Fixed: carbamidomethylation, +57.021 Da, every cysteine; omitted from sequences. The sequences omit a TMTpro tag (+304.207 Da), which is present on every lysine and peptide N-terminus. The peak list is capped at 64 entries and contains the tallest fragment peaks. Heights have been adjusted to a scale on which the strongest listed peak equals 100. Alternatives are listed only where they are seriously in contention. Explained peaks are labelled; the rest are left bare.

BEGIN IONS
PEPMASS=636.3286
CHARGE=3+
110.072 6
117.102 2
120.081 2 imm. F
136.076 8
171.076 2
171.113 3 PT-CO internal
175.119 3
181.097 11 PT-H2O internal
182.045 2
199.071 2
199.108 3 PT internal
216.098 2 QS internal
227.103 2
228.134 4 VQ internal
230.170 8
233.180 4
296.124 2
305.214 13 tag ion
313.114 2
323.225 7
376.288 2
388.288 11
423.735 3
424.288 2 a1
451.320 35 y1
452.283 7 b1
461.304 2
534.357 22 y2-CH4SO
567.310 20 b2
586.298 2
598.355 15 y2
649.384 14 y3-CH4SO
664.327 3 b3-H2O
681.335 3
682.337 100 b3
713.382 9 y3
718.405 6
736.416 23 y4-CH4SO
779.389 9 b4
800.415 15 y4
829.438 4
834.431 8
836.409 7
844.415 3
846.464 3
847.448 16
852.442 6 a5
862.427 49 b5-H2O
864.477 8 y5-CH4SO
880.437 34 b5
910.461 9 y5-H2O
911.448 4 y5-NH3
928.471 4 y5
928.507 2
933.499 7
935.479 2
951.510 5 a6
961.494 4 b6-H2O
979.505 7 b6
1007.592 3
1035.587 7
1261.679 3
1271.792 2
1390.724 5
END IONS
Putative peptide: FDDPTVQSDM[+15.9949]K
Estimated probability: 0.99
PTMs: oxidation on M10
Molecular formula: C70[13C]14H133N15[15N]4O28S
Mass error: +0.0 ppm
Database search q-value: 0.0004
Protein match: Heat shock-related 70 kDa protein 2 (HSPA2, A0A9F2WGJ4)
Position in protein: 79-89
Measured neutral mass: 1905.964 Da
Order taken from the database: none

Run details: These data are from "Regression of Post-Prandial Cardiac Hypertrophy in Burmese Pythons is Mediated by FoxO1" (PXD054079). This one is from Python bivittatus. Conditions of this sample: material: heart ventricle tissue; mixed: pooled feeding timepoints (TMT multiplex). Protease for the digest: trypsin. Data acquired on Q Exactive HF-X. Processing: isotope clusters collapsed and converted to charge 1; other peaks left as measured.